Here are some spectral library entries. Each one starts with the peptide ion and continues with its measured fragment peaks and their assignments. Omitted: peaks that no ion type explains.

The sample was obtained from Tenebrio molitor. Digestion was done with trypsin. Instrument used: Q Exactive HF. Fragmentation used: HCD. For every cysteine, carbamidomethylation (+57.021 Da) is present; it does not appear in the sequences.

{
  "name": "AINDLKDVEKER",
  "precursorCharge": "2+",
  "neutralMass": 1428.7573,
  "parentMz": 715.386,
  "mz": [157.133, 175.119, 185.129, 299.171, 343.199, 414.197, 456.281, 623.327, 775.394, 903.491, 1016.573, 1245.647],
  "intensity": [692, 999, 447, 366, 996, 486, 736, 491, 722, 663, 365, 422],
  "ion": ["a2", "y1", "b2", "b3", "int KDV", "b4", "int LKDV", "y10^2", "y6", "y7", "y8", "y10"]
}
Probability: 99%

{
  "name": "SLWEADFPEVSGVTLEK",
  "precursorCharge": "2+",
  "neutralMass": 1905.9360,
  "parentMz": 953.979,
  "mz": [120.081, 129.103, 147.113, 159.092, 173.129, 201.124, 227.103, 258.145, 288.135, 316.130, 326.172, 387.202, 490.288, 498.231, 502.192, 516.246, 569.290, 587.290, 646.383, 733.413, 832.487, 1058.574, 1205.642, 1320.671, 1391.705, 1520.754],
  "intensity": [236, 191, 100, 999, 198, 165, 80, 93, 76, 326, 122, 151, 256, 67, 162, 161, 113, 71, 124, 221, 102, 766, 224, 183, 167, 90],
  "ion": ["imm(F)", "y1-18", "y1", "imm(W)", "a2", "b2", "int PE", "y2-18", "int WE-28", "int WE", "int PEV", "b3", "y4", "b4-18", "int WEAD", "b4", "int PEVSGV", "b5", "y6", "y7", "y8", "y10", "y11", "y12", "y13", "y14"]
}
Probability: 99%

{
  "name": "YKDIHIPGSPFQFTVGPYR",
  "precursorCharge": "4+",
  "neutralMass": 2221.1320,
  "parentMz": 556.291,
  "mz": [110.072, 120.081, 136.076, 173.128, 175.119, 183.149, 201.123, 211.144, 229.117, 373.186, 435.237, 492.257, 506.267, 591.327, 657.337, 692.370, 770.419, 839.441],
  "intensity": [160, 999, 699, 124, 224, 122, 398, 106, 259, 115, 170, 520, 184, 338, 146, 312, 191, 192],
  "ion": ["imm(H)", "imm(F)", "imm(Y)", "int TV-28", "y1", "int IP-28", "int TV", "int IP", "int DI", "int PFQ", "y3", "y4", "b9^2", "y5", "b5", "y6", "b6", "y7"]
}
Probability: 99%